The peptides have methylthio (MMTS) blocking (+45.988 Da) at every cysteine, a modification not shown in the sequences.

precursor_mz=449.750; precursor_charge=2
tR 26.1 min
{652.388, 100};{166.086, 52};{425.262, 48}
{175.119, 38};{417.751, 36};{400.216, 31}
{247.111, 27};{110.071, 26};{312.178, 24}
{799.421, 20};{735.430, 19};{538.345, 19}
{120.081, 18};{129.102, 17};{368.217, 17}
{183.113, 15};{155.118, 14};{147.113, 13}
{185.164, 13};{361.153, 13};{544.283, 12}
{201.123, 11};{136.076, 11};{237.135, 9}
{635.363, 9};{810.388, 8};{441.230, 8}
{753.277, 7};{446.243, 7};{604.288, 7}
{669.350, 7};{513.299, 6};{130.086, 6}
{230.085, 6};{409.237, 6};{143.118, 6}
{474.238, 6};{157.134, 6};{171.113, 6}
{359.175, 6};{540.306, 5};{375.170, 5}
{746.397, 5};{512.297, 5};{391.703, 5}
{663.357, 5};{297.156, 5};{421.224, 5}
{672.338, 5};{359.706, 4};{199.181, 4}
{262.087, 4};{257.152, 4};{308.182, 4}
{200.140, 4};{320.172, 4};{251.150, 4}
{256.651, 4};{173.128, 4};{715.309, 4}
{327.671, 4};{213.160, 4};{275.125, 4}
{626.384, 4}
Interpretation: VM[Oxidation]NILHR [99%]
Chemical formula: C38H67N13O10S | Intensity explained: 59% | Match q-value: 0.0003 | Source protein: NADH-ubiquinone oxidoreductase 75 kDa subunit, mitochondrial (Ndufs1, Q66HF1) | Position in protein: 512-518 | Protein's organism: Rattus norvegicus | Neutral mass: 897.485 Da | Order not shown by the fragments: none
Fragment ions:
175.119 → y1+
312.178 → y2+
425.262 → y3+
538.345 → y4+
652.388 → y5+
799.421 → y6+
400.216 → y6++
247.111 → b2+
361.153 → b3+
474.238 → b4+
635.363 → y5-NH3+
735.430 → y6-CH4SO+
368.217 → y6-CH4SO++
391.703 → y6-NH3++
183.113 → b2-CH4SO+
297.156 → b3-CH4SO+
446.243 → a4+
417.751 → precursor-CH4SO++
251.150 → internal LH
262.087 → internal M[Oxidation]N
375.170 → internal M[Oxidation]NI
110.071 → immonium H

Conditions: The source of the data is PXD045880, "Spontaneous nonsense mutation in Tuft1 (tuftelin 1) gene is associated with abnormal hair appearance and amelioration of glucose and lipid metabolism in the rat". Derived from Rattus norvegicus. The digestion used trypsin. Setup: Orbitrap Exploris 480, HCD.